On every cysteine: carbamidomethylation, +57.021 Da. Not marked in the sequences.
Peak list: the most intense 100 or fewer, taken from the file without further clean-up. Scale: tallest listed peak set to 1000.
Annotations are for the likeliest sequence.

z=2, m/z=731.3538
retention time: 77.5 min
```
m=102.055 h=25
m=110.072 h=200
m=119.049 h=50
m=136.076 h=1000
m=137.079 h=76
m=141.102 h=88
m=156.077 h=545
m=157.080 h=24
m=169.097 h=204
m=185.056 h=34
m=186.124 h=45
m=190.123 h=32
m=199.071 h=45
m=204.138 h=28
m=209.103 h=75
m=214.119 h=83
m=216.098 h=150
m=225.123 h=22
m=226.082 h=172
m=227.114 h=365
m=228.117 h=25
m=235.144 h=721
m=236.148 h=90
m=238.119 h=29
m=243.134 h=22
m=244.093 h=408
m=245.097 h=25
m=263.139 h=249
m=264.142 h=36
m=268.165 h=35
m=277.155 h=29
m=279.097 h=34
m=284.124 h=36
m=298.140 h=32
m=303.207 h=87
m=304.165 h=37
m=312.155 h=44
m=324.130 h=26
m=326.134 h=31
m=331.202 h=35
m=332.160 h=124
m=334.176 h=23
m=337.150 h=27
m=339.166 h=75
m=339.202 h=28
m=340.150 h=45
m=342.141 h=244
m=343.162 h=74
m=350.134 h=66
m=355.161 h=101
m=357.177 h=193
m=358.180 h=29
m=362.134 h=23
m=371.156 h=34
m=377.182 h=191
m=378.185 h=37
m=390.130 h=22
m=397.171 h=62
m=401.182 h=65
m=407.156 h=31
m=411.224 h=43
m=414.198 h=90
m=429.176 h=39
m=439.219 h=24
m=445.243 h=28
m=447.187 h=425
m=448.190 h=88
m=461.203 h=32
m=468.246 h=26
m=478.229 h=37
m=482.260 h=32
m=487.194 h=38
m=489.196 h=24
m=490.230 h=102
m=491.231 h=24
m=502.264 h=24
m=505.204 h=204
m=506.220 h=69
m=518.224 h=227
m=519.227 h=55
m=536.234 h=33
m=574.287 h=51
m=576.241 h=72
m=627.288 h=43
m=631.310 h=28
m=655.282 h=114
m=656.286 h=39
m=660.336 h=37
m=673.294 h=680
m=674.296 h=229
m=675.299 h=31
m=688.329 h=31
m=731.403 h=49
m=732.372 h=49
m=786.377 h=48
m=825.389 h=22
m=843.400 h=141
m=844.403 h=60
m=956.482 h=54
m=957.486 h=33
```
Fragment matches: 156.077 -> y1+ +H, 227.114 -> y2+ +A, 342.141 -> y3+ +D, 505.204 -> y4+ +Y, 576.241 -> y5+ +A, 673.294 -> y6+ +P, 337.150 -> y6++, 786.377 -> y7+ +L, 843.400 -> y8+ +G, 956.482 -> y9+ +L, 263.139 -> b2+ +YV, 377.182 -> b3+ +N, 506.220 -> b4+ +E, 209.103 -> y2-H2O+, 324.130 -> y3-H2O+, 487.194 -> y4-H2O+, 655.282 -> y6-H2O+, 825.389 -> y8-H2O+, 489.196 -> b4-NH3+, 235.144 -> a2+, 478.229 -> a4+, 141.102 -> int PA-CO, 169.097 -> int PA, 186.124 -> int VN-CO, 214.119 -> int VN, 216.098 -> int NE-CO, 225.123 -> int EL-H2O, 226.082 -> int NE-H2O, 243.134 -> int EL, 244.093 -> int NE, 268.165 -> int GLP, 279.097 -> int YD, 332.160 -> int PAY, 339.166 -> int NEL-H2O, 339.202 -> int GLPA, 343.162 -> int VNE, 350.134 -> int AYD, 357.177 -> int NEL, 414.198 -> int NELG, 445.243 -> int LPAY, 447.187 -> int PAYD, 518.224 -> int PAYDA, 102.055 -> imm. E, 110.072 -> imm. H, 136.076 -> imm. Y, 137.079 -> imm. Y isotope, 157.080 -> y1+ isotope, 228.117 -> y2+ isotope, 236.148 -> a2+ isotope, 245.097 -> int NE isotope, 264.142 -> b2+ isotope, 358.180 -> int NEL isotope, 378.185 -> b3+ isotope, 448.190 -> int PAYD isotope, 519.227 -> int PAYDA isotope, 656.286 -> y6-H2O+ isotope, 674.296 -> y6+ isotope, 675.299 -> y6+ 2nd isotope, 844.403 -> y8+ isotope, 957.486 -> y9+ isotope
First choice: YVNELGLPAYDAH [near certain]
PTMs: none
Elemental formula: C67H96N16O21
Monoisotopic mass: 1460.6936 Da
Precursor mass error: -0.4 ppm
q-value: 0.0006
From protein: Aspartyl/glutamyl-tRNA(Asn/Gln) amidotransferase subunit B (gatB, Q9RF06)
Organism: Staphylococcus aureus
Specificity: one end was not made by the enzyme
Stretches of unproven order: Y1-V2

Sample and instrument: Sample species: Staphylococcus aureus. Sample conditions: strain: SA191REV (sequence type 239); material: cells; medium: LB. Enzyme: trypsin. MS used: Q Exactive HF.